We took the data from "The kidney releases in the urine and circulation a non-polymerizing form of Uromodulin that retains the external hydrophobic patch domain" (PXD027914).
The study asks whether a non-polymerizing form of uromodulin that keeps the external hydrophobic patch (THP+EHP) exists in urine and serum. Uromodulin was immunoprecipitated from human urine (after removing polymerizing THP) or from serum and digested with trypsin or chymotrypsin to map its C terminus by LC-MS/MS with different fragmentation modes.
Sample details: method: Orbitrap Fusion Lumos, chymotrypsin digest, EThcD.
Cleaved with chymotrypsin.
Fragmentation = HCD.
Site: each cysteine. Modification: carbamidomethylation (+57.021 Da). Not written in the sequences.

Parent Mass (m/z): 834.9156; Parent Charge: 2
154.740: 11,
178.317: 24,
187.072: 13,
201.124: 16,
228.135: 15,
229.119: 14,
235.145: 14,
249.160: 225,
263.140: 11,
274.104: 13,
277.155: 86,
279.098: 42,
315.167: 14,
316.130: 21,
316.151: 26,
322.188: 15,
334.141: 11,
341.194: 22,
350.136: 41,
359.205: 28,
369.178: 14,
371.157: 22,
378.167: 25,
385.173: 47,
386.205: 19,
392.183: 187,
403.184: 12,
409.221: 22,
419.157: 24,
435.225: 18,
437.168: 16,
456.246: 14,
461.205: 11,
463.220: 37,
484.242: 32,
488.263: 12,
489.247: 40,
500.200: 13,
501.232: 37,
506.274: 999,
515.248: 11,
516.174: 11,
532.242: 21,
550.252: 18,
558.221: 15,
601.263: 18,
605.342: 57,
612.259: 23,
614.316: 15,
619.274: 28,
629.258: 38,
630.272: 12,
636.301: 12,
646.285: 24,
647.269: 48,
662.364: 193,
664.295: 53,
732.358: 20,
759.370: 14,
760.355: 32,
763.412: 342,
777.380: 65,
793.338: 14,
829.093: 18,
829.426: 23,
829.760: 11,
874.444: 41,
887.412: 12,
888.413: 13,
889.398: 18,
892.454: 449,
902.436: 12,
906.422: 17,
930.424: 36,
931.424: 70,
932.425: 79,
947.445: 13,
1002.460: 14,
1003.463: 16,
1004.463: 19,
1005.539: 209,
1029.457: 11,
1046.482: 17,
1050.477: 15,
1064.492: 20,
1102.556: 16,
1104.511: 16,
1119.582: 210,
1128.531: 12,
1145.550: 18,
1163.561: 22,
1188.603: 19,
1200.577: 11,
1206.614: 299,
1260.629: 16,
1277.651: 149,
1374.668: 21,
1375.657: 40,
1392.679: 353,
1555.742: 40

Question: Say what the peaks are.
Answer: int. DA 187.072 | int. NL 228.135 | a2 249.160 | int. DAS 274.104 | b2 277.155 | int. YD 279.098 | int. SNL 315.167 | y2 322.188 | int. PSR 341.194 | int. YDA 350.136 | int. ASNL 386.205 | b3 392.183 | y3 409.221 | a4 435.225 | int. YDAS 437.168 | b4 463.220 | y4-H2O 488.263 | y4-NH3 489.247 | y4 506.274 | b5-H2O 532.242 | b5 550.252 | y5 605.342 | a6 636.301 | b6-H2O 646.285 | b6-NH3 647.269 | y6 662.364 | b6 664.295 | b7-H2O 759.370 | b7-NH3 760.355 | y7 763.412 | b7 777.380 | y8-H2O 874.444 | b8-H2O 888.413 | b8-NH3 889.398 | y8 892.454 | b8 906.422 | y9 1005.539 | b10-H2O 1046.482 | b10 1064.492 | y10-NH3 1102.556 | y10 1119.582 | b11-H2O 1145.550 | b11 1163.561 | y11-H2O 1188.603 | y11 1206.614 | y12 1277.651 | y13-H2O 1374.668 | y13-NH3 1375.657 | y13 1392.679 | y14 1555.742

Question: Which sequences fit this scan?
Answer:
1) IYDASNLETGVPSRF	0.99

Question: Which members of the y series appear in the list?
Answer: y2, y3, y4, y5, y6, y7, y8, y9, y10, y11, y12, y13 and y14.

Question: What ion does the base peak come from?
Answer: The peak at m/z 506.274 belongs to y4, i.e. the last 4 residues (PSRF), charge 1+.